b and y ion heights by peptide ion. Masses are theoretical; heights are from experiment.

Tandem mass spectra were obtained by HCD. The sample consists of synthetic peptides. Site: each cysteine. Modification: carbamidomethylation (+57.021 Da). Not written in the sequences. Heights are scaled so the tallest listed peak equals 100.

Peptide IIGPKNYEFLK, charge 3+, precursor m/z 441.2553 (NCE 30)
(147.1128,48%) = y1
(227.1754,23%) = b2
(260.1969,22%) = y2
(284.1969,4%) = b3
(312.1974,1%) = b6^2
(407.2107,1%) = y6^2
(407.2653,21%) = y3
(471.2582,4%) = y7^2
(519.7845,100%) = y8^2
(536.3079,19%) = y4
(548.2953,88%) = y9^2
(604.8373,19%) = y10^2
(699.3712,45%) = y5
(941.5091,12%) = y7
(1038.5619,5%) = y8
(1062.5619,2%) = b9
(1095.5834,5%) = y9

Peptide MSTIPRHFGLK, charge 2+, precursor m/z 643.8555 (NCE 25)
(147.1128,17%) = y1
(320.1275,33%) = b3
(514.2607,17%) = b9^2
(534.8193,17%) = y9^2
(570.8028,33%) = b10^2
(578.3353,17%) = y10^2
(854.4995,100%) = y7

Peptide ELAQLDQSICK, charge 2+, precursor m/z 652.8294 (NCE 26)
(147.1128,14%) = y1
(243.1339,38%) = b2
(307.1435,48%) = y2
(314.1711,11%) = b3
(420.2275,8%) = y3
(442.2296,13%) = b4
(496.2475,15%) = y8^2
(507.2596,26%) = y4
(531.7661,21%) = y9^2
(555.3137,6%) = b5
(588.3081,4%) = y10^2
(635.3181,28%) = y5
(670.3406,3%) = b6
(750.3451,90%) = y6
(798.3992,2%) = b7
(863.4291,100%) = y7
(885.4312,1%) = b8
(991.4877,40%) = y8
(998.5153,2%) = b9
(1062.5248,60%) = y9
(1175.6089,1%) = y10

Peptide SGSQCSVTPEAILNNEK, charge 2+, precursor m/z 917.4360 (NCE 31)
(145.0608,6%) = b2
(147.1128,2%) = y1
(232.0928,2%) = b3
(276.1554,2%) = y2
(360.1514,9%) = b4
(390.1983,8%) = y3
(504.2412,20%) = y4
(520.1820,9%) = b5
(607.2141,2%) = b6
(617.3253,30%) = y5
(706.2825,5%) = b7
(730.4094,12%) = y6
(801.4465,11%) = y7
(807.3301,6%) = b8
(930.4891,3%) = y8
(1027.5419,100%) = y9
(1104.4626,2%) = b11
(1128.5895,73%) = y10
(1217.5466,2%) = b12
(1227.6580,16%) = y11
(1314.6899,23%) = y12
(1474.7206,14%) = y13

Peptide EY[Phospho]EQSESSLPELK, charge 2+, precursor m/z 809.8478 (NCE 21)
(147.1128,10%) = y1
(260.1969,7%) = y2
(373.0795,10%) = b2
(389.2395,4%) = y3
(486.2922,100%) = y4
(502.1221,8%) = b3
(599.3763,13%) = y5
(630.1807,8%) = b4
(686.4083,13%) = y6
(717.2127,6%) = b5
(773.4404,39%) = y7
(846.2553,8%) = b6
(902.4829,16%) = y8
(933.2874,2%) = b7
(989.5150,32%) = y9
(1117.5735,9%) = y10
(1133.4034,14%) = b9
(1246.6161,11%) = y11
(1359.4988,2%) = b11
(1472.5829,2%) = b12